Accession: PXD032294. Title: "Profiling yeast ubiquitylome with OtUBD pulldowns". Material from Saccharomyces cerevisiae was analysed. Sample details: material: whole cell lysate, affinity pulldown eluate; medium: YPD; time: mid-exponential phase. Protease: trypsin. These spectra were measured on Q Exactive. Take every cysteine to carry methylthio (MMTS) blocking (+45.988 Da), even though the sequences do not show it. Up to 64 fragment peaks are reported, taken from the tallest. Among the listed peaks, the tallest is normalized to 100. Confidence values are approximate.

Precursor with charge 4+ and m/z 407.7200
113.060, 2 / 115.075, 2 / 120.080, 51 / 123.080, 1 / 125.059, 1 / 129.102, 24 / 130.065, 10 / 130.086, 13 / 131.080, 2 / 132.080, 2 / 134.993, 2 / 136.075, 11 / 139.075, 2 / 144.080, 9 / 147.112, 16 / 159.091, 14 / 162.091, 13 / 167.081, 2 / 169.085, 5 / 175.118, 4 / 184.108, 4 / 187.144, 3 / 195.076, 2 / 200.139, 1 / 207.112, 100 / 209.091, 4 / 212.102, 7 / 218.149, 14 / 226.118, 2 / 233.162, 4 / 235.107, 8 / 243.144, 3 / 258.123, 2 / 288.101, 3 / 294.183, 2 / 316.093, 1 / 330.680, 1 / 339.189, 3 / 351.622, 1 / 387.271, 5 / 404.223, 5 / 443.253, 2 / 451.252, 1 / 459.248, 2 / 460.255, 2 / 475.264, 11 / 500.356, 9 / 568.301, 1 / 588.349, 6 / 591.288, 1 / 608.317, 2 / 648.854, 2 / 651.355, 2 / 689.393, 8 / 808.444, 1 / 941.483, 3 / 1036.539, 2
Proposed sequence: SFPNKIDHTIAWAK (confidence 0.99)
Chemical formula: C76H114N20O20 | Calculated mass: 1626.8518 Da | Error: -0.6 ppm | Share of listed intensity explained: 70% | Protein: Ubiquitin-activating enzyme E1 1 (UBA1, P22515) | Position in protein: 604-617 | Precursor neutral mass: 1626.851 Da | Stretches of unproven order: S1-F2, N4-I6, D7-H8, A11-W12
Interpreted peaks:
120.080  imm(F)
129.102  y1-18
130.086  y1-17
147.112  y1
159.091  imm(W)
184.108  int(PN-28)
200.139  y2-18
207.112  a2
212.102  int(PN)
218.149  y2
235.107  b2
243.144  int(NK)
258.123  int(AW)
475.264  y4
568.301  b10-18^2
588.349  y5
648.854  y11^2
689.393  y6
808.444  y7-18
941.483  y8